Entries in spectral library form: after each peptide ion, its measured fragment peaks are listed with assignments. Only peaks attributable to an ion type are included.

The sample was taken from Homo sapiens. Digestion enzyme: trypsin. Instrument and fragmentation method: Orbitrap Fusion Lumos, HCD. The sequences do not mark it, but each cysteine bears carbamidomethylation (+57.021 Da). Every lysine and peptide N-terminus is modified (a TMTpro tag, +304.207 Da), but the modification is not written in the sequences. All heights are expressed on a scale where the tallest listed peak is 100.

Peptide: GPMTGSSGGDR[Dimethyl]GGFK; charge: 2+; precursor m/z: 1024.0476
305.214[38] whole tag
362.236[85] b1
451.320[32] y1
562.334[26] a3
590.330[45] b3
691.376[39] b4
712.433[26] y4
843.433[46] y14^2
896.563[87] y5
1015.042[75] precursor-H2O^2
1125.637[20] y8
1151.532[100] b10
1212.668[23] y9
1299.702[20] y10
1356.717[57] y11
1457.769[41] y12
1685.857[72] y14
Reliability: highly likely

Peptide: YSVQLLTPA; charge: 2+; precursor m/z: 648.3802
136.076[1] imm(Y)
171.113[2] TP-CO internal
181.097[2] TP-H2O internal
187.108[100] y2
197.128[1] LT-H2O internal
199.108[4] TP internal
199.180[2] LL-CO internal
215.139[7] LT internal
227.175[1] LL internal
228.134[2] VQ internal
242.150[1] QL internal
270.144[1] y3-H2O
288.155[12] y3
305.214[3] whole tag
315.166[1] SVQ internal
328.223[4] LLT internal
383.229[2] y4-H2O
440.283[3] a1
468.278[13] b1
527.315[1] a2
537.299[9] b2-H2O
555.310[24] b2
626.384[5] a3
636.368[6] b3-H2O
639.375[3] precursor-H2O^2
654.378[38] b3
754.442[6] a4
782.437[97] b4
867.525[7] a5
877.512[1] b5-H2O
878.494[2] b5-NH3
895.520[56] b5
980.609[2] a6
1008.604[21] b6
1081.653[1] a7
1091.640[3] b7-H2O
1109.651[6] b7
Reliability: almost certain